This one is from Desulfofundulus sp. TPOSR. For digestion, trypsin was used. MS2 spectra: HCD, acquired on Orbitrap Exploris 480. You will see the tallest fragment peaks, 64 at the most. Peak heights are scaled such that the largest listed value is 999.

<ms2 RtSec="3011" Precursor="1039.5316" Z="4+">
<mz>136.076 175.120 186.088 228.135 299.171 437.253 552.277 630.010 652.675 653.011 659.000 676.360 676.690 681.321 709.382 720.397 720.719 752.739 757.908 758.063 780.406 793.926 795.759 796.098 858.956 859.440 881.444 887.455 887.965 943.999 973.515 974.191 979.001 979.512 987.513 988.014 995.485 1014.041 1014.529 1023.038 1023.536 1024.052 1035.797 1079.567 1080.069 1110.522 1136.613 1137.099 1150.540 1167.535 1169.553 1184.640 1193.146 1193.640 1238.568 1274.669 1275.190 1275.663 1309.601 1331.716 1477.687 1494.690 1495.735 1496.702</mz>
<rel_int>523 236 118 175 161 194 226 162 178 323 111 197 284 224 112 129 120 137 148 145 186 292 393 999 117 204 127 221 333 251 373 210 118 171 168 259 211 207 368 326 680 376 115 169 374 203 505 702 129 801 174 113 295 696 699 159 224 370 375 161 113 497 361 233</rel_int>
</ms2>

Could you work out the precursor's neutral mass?
Result 4154.097 Da; calc: (m/z − 1.00728) × 4.

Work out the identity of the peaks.
175.120: y1, 437.253: y3, 552.277: y4, 681.321: y5, 780.406: y6, 881.444: y7, 995.485: y8, 1110.522: y9, 1167.535: y10, 1238.568: y11, 1309.601: y12, 1494.690: y14, 757.908: b15²⁺, 858.956: b17²⁺, 887.455: b18²⁺, 943.999: b19²⁺, 987.513: b20²⁺, 1023.038: b21²⁺, 1079.567: b22²⁺, 1136.613: b23²⁺, 758.063: b23³⁺, 1193.146: b24²⁺, 795.759: b24³⁺, 1274.669: b25²⁺, 1477.687: y14-NH3, 979.001: b20-NH3²⁺, 1014.041: b21-H2O²⁺, 1014.529: b21-NH3²⁺, 1184.640: b24-NH3²⁺, 186.088: GQ internal, 228.135: IN internal, 299.171: AIN internal, 136.076: imm. Y, 796.098: b24³⁺ 13C, 887.965: b18²⁺ 13C, 988.014: b20²⁺ 13C, 1023.536: b21²⁺ 13C, 1080.069: b22²⁺ 13C, 1193.640: b24²⁺ 13C

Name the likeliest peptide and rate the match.
1) VTLVDKAAMDRSGAVAMGLSAINLYIGQAAGDNTVEDYVR | 0.99